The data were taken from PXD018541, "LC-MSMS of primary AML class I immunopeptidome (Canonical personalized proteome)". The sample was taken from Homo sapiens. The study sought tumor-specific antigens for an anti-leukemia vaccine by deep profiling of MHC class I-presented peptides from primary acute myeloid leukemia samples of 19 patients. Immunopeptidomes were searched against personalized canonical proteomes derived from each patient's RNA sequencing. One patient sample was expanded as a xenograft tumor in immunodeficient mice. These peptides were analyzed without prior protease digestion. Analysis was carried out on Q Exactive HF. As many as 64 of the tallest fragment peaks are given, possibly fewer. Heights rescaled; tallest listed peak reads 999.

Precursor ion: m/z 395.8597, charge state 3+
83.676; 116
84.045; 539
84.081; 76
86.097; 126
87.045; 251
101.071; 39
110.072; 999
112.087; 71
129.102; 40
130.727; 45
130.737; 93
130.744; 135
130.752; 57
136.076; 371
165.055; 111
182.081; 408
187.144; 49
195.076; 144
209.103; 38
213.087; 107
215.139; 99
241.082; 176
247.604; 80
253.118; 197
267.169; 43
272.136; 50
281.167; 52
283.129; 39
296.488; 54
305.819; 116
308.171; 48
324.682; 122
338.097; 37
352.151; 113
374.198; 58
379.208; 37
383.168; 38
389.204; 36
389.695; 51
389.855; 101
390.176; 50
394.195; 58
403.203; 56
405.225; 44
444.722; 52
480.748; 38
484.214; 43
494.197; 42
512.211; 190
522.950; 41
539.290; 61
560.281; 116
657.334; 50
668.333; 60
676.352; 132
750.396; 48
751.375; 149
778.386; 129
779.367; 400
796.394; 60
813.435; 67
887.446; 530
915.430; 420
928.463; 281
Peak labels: imm H 110.072 | imm E-H2O 84.045 | y1 182.081 | b7-NH3 779.367 | imm Y 136.076 | y8 928.463 | y2 253.118 | b4-NH3 512.211 | b2-NH3 241.082 | b7-H2O 778.386 | imm L/I 86.097 | y5 560.281 | precursor-H2O+++ 389.855 | imm R-NH3 112.087 | y7 813.435 | b7 796.394 | b7-H2O++ 389.695 | y6 657.334 | int. DR 272.136 | y3 390.176 | int. GLH 308.171 | int. PGLH 405.225 | a1 101.071 | int. HA 209.103 | int. GLHA 379.208
Peptide call: QEDRPGLHAY 0.99
Modifications: none
Monoisotopic mass: 1184.5574 Da
Backbone bonds with an ion: 7 of 9
Organism: Homo sapiens
Observed mass: 1184.557 Da